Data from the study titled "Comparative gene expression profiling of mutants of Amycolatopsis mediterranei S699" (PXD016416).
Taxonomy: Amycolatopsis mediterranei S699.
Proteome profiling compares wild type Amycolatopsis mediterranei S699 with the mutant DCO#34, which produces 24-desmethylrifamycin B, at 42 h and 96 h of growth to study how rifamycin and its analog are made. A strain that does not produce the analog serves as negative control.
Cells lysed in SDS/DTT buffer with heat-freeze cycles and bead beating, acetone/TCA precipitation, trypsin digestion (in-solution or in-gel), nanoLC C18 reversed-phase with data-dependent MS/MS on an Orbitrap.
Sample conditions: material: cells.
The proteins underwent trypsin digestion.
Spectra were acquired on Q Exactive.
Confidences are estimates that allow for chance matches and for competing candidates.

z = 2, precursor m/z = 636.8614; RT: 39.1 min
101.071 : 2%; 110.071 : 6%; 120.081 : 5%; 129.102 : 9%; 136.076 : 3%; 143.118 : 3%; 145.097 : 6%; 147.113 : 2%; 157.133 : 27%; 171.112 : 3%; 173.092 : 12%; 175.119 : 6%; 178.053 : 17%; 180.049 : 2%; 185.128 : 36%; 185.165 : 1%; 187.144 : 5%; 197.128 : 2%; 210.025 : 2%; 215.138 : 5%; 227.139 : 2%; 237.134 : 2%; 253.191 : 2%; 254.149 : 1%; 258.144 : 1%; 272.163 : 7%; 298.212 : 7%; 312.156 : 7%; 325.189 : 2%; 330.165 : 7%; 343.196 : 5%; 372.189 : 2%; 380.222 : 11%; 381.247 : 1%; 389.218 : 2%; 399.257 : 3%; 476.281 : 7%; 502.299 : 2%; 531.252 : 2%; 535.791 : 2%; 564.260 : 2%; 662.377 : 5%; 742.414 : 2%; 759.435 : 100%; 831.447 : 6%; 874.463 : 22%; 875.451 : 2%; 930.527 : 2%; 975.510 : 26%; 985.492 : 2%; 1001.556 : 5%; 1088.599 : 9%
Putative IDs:
  ALLTDPSVTTVR | 99%
Mods: none
Molecular formula: C55H97N15O19
Calculated monoisotopic mass: 1271.7085 Da
Explained intensity: 70%
Bond coverage: 7 of 11
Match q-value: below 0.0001
Taxon: Amycolatopsis mediterranei
Matched peaks: 157.133 a2, 175.119 y1, 185.128 b2, 187.144 internal-LT-CO, 197.128 internal-LT-H2O, 215.138 internal-LT, 298.212 b3, 312.156 internal-LTD-H2O, 330.165 internal-LTD, 380.222 y7++, 381.247 b4-H2O, 399.257 b4, 476.281 y4, 535.791 y10-H2O++, 662.377 y6, 742.414 y7-NH3, 759.435 y7, 874.463 y8, 975.510 y9, 1088.599 y10
Probably mixed in: TAVAVDTIINQK/2 at m/z 636.86, with 147.113 y1, 173.092 b2, 343.196 b4, 502.299 y4, 930.527 y8, 1001.556 y9